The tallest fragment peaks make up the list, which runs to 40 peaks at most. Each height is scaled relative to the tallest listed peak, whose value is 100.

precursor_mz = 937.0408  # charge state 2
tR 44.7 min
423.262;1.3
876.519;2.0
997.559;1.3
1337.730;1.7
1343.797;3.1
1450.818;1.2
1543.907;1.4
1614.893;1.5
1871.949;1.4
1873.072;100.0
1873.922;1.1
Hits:
1. LSELSPEKLPSGVIYIK, probability 90%
Mods: none
Elemental formula: C87H145N19O26
Monoisotopic mass: 1872.0608 Da
Bonds covered: 5 of 16
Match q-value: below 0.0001
Order not shown by the fragments: L1-E3, L4-S5, P6-L9, P10-V13, Y15-K17
Annotation: [(423.26, "y3"), (876.52, "y8"), (1343.80, "y12"), (1543.91, "y14"), (997.56, "b9"), (1337.73, "b13"), (1450.82, "b14"), (1873.07, "p")]

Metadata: Sample species: Chryseobacterium nematophagum. Experimental condition: material: culture supernatant (secreted proteins); genotype: wild type; time: overnight culture; extract: TCA precipitation. Proteolysis was carried out with trypsin. Acquired on timsTOF HT.